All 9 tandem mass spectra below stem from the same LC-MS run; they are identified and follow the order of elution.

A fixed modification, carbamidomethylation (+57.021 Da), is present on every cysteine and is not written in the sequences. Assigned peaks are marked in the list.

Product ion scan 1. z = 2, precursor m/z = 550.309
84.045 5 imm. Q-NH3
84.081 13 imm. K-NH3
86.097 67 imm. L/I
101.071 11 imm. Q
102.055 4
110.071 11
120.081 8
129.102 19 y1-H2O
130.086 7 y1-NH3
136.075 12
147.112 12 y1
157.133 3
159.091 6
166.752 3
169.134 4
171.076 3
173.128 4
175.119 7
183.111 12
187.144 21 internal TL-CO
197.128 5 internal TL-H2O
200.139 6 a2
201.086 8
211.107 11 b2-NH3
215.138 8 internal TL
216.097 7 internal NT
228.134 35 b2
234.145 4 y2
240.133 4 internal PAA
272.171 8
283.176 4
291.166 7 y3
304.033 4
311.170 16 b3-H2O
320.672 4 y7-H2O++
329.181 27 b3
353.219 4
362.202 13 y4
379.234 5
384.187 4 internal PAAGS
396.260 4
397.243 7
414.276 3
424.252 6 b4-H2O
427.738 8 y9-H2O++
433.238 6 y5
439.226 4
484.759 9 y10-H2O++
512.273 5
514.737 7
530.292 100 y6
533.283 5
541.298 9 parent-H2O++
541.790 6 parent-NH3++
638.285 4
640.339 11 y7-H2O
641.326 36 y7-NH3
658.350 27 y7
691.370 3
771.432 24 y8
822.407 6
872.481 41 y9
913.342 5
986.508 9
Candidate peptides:
* LNTLQPAAGSK, firm, 99%
Mods: none
Cleavages seen: 9 of 10
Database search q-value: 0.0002
Source protein: Large ribosomal subunit protein uL15 (rplO, A0A9E4N5J7)
Position in protein: 3-13

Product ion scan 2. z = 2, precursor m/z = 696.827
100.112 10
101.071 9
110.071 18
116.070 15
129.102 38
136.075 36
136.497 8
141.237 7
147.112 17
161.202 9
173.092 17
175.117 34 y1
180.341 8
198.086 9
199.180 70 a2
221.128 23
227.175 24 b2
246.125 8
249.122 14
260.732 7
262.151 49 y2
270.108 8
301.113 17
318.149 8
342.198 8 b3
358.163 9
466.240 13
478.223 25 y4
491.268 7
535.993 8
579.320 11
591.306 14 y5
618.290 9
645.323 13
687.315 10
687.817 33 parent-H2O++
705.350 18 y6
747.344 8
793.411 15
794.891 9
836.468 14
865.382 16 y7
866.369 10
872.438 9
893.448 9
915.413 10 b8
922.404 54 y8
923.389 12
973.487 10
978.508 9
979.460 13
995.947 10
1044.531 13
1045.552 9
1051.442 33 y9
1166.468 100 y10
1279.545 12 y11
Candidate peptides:
* ILDEGCNITDSR, firm, 99%
Mods: only the fixed ones
Cleavages seen: 10 of 11
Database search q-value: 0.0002

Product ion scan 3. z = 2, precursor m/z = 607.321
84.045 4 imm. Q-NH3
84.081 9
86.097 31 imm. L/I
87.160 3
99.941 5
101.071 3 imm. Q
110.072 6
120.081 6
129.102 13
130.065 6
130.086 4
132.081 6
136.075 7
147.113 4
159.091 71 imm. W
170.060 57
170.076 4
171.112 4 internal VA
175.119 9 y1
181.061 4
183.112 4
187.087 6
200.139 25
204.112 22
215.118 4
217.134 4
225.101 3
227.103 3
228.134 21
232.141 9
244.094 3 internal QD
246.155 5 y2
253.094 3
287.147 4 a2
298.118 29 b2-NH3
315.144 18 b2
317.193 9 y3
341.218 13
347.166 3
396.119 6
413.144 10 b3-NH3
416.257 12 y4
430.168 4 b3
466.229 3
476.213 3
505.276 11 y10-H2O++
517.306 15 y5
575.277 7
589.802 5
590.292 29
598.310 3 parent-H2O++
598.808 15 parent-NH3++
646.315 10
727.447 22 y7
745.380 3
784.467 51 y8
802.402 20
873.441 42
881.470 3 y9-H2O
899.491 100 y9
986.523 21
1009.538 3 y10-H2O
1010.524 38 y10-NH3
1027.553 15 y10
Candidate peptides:
* WQDGPLTVAAR, firm, 99%
Mods: none
Cleavages seen: 9 of 10
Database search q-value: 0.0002

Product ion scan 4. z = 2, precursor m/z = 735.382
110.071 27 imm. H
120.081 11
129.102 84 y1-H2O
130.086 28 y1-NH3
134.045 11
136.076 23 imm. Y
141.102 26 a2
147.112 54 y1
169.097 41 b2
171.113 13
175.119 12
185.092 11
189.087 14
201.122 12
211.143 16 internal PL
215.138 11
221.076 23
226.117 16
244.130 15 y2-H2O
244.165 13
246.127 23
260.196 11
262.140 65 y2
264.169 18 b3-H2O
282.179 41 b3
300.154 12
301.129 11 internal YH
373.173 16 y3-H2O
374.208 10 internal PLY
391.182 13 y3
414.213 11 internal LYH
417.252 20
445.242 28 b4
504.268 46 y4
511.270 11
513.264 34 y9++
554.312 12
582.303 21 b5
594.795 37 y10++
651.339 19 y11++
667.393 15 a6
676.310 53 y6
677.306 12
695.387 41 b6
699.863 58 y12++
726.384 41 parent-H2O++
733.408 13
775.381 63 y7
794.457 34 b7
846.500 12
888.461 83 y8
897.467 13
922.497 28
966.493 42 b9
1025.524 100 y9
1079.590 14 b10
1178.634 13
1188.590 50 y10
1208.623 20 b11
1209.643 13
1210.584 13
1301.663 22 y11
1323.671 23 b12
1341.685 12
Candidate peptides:
* APLYHLVGDIEDK, good, 90%
Mods: none
Cleavages seen: 11 of 12
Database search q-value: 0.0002
Source protein: Adenylyl-sulfate reductase subunit alpha (aprA, A0A9E4N5I0)
Position in protein: 612-624

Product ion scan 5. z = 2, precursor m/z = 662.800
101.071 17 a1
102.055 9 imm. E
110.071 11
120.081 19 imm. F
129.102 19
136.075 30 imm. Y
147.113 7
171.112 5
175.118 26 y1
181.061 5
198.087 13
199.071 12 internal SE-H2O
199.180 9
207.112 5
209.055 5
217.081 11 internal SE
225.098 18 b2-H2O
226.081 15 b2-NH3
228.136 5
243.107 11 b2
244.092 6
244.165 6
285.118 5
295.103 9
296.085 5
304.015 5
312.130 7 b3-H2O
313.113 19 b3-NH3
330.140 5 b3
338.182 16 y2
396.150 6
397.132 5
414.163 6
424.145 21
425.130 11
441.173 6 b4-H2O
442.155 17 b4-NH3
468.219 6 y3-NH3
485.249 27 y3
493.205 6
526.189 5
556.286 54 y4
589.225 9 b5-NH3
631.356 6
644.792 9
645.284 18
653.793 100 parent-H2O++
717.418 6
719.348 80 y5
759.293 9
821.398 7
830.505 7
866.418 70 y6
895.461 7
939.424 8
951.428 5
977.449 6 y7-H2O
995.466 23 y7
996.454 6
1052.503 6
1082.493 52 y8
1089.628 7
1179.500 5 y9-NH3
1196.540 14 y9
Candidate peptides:
* QNSEFYAFYR, firm, 99%
Mods: none
Cleavages seen: 9 of 9
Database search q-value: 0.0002
Source protein: Protein HflC (hflC, A0A9E4N2T2)
Position in protein: 245-254

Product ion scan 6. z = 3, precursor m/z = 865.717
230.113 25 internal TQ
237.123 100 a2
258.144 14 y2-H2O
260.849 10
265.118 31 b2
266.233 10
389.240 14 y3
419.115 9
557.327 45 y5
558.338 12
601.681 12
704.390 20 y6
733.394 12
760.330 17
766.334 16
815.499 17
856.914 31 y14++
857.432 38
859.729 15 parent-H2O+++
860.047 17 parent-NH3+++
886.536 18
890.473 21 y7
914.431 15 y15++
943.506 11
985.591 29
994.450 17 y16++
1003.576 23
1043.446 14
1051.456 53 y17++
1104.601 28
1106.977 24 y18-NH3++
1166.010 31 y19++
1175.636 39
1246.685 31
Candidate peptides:
* TYTQNCDGEEYESKWFPALEK, good, 90%
Mods: only the fixed ones
Cleavages seen: 9 of 20
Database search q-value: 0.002
Source protein: Adenylyl-sulfate reductase subunit alpha (aprA, A0A9E4N5I0)
Position in protein: 264-284

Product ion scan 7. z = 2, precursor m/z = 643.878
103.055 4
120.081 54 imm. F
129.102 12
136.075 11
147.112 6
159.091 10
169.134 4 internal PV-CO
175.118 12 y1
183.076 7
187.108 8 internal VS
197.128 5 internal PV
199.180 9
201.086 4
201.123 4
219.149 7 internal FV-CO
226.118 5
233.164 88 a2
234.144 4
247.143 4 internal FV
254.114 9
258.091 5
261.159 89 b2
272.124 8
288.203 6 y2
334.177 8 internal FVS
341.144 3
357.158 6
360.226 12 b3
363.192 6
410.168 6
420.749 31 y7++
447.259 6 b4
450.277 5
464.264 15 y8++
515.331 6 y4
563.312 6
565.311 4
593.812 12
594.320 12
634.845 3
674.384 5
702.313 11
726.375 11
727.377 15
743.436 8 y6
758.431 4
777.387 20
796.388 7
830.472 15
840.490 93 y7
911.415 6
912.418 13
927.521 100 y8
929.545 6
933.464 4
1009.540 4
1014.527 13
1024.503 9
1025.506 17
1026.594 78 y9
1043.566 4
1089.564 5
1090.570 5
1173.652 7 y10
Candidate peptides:
* IFVSPVEQVIR, firm, 99%
Mods: none
Cleavages seen: 8 of 10
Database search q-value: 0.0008
Source protein: P-II family nitrogen regulator (JAZ07_07440, A0A9E4P408)
Position in protein: 91-101

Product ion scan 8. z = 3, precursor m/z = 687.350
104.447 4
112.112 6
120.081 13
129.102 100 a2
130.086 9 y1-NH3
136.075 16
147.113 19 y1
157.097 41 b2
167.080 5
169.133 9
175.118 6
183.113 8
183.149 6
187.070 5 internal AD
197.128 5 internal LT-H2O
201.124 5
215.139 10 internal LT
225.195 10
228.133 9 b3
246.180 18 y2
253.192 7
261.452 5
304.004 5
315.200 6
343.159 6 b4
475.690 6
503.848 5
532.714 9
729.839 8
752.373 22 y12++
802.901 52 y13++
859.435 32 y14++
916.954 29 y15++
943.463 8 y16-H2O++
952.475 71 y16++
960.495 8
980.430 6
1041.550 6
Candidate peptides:
* GVADLTELRELCQEAEVK, good, 90%
Mods: only the fixed ones
Cleavages seen: 7 of 17
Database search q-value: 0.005

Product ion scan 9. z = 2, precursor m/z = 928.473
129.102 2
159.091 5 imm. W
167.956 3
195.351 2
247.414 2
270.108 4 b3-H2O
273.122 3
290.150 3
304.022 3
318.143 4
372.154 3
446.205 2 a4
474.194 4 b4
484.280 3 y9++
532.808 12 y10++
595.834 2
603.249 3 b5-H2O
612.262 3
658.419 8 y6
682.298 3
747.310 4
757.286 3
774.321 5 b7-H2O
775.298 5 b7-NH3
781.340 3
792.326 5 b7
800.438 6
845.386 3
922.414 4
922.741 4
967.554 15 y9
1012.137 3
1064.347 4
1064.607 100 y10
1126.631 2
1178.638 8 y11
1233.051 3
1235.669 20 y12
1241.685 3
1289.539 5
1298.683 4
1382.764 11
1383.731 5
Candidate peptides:
* GTEWFGNPPPDLSVIAR, good, 90%
Mods: none
Cleavages seen: 6 of 16
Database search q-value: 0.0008

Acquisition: Gill proteins extracted in SDT buffer and digested with trypsin by FASP; 800 ng of peptides separated on a 75 cm C18 column with a 140 min gradient; Q Exactive HF data-dependent top-15 HCD acquisition. Sample conditions: organism: Loripes orbiculatus with symbionts (Candidatus Thiodiazotropha taylori, Shewanella sp.); material: gill tissue; setting: intertidal seagrass sediment. The proteins had been digested by trypsin. Mass spectrometer: Q Exactive HF. Fragmentation method: HCD.